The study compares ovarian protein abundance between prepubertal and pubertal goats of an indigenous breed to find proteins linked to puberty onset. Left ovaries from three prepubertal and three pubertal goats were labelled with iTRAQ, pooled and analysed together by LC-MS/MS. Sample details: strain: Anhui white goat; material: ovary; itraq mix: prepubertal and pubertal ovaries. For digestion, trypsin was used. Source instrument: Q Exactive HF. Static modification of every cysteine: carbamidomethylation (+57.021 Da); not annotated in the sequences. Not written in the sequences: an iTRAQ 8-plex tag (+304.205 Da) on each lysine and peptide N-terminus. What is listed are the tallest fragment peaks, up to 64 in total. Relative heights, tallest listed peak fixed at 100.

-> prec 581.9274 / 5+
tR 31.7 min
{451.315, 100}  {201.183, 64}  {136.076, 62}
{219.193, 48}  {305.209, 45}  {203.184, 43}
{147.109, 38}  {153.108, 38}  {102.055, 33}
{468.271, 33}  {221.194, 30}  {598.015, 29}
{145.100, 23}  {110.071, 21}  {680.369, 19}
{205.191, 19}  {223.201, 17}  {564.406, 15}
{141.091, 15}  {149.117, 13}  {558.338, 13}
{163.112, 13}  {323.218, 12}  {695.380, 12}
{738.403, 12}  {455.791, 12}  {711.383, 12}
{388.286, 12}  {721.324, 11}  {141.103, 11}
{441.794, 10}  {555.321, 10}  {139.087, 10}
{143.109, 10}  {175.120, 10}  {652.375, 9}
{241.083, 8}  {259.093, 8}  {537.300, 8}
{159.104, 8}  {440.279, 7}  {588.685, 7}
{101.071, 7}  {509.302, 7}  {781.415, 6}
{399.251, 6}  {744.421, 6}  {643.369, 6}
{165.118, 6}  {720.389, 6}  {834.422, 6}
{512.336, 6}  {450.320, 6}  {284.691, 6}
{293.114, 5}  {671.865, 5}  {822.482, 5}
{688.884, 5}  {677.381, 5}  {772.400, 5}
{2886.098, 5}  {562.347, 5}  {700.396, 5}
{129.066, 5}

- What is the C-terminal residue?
  Lysine, symbol K.

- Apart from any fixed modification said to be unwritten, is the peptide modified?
  No modifications to list.

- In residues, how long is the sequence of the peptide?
  Length: 13 residues.

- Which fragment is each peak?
  - 451.315: y1
- 564.406: y2
- 822.482: y4
- 468.271: b1
- 558.338: b4++
- 680.369: b6++
- 598.015: b7+++
- 652.375: b8+++
- 695.380: b9+++
- 738.403: b10+++
- 781.415: b11+++
- 537.300: b2-H2O
- 671.865: b6-NH3++
- 440.279: a1
- 101.071: Q immonium
- 102.055: E immonium
- 136.076: Y immonium
- 305.209: cleaved tag

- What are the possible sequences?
  YSQKEDKYEEEIK (high)

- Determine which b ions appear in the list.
  b1, b4, b6, b7, b8, b9, b10 and b11.